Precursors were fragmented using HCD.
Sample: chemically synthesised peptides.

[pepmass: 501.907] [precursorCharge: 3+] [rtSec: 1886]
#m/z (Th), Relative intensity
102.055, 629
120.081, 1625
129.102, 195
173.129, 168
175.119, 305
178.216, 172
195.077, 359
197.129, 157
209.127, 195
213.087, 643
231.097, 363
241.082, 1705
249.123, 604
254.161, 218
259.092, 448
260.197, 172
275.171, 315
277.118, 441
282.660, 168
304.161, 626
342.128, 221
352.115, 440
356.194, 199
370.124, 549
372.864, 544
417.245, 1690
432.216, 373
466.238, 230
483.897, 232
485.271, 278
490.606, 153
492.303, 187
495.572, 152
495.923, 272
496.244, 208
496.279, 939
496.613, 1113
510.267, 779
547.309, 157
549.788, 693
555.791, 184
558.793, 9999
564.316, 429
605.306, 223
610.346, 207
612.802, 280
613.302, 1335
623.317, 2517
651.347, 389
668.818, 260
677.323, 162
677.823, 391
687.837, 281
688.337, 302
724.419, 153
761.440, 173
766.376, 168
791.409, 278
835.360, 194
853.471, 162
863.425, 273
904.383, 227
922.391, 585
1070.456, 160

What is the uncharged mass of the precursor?
Neutral mass: 1502.699 Da; formula: (m/z − 1.00728) × 3.

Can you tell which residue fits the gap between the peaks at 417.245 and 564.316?
The spacing comes out at 147.071. That corresponds to phenylalanine (F), residue mass 147.068.

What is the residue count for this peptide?
It contains 12 residues.

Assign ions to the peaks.
102.06 is a1; 120.08 is immonium F; 175.12 is y1; 209.13 is y3++; 213.09 is internal PD; 231.10 is a2; 241.08 is b2-H2O; 254.16 is internal PR; 259.09 is b2; 282.66 is y4++; 304.16 is y2; 370.12 is b3-H2O; 372.86 is y9+++; 417.25 is y3; 432.22 is y7++; 466.24 is internal PRPD; 510.27 is y8++; 549.79 is y9-H2O++; 558.79 is y9++; 564.32 is y4; 623.32 is y10++; 651.35 is y5; 687.84 is y11++; 688.34 is y11++ isotope; 766.38 is y6; 835.36 is b7-H2O; 863.43 is y7; 922.39 is b8-H2O

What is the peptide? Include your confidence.
EEEPRPDSFLER [99%]